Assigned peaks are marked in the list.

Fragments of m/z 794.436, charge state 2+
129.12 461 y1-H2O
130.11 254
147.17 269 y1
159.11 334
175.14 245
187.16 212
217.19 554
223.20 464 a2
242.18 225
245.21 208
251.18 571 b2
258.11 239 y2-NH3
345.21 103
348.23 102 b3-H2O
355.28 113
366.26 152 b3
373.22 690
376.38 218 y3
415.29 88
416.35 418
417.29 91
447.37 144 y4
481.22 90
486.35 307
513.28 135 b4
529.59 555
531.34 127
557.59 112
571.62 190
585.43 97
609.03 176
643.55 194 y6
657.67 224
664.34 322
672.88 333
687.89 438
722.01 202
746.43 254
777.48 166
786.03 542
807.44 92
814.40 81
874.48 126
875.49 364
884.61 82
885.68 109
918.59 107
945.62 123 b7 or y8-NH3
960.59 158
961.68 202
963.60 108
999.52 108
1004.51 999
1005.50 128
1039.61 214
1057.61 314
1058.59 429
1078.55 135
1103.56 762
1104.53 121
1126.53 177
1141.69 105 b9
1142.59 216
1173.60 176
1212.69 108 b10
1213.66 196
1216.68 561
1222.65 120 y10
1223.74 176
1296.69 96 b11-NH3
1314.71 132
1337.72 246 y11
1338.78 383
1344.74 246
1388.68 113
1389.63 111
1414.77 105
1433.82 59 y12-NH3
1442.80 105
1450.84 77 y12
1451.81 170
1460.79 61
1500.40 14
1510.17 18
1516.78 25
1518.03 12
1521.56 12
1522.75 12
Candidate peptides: {"HLDFLRYPVATQK": "near certain"}
PTMs: none
Chemical formula: C74H114N20O19
Calculated mass: 1586.8569 Da
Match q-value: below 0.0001
Protein's organism: Mus musculus

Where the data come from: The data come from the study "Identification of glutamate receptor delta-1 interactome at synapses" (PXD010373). Origin (species): Mus musculus. Sample details: strain: Swiss; material: brain synaptic membrane fraction; time: postnatal day 15; extract: immunoprecipitation, on-bead tryptic digest. Proteolytic enzyme: trypsin. How were the spectra acquired? On Orbitrap Fusion Lumos, using HCD. MS2 resolution: low (0.5 m/z tolerance).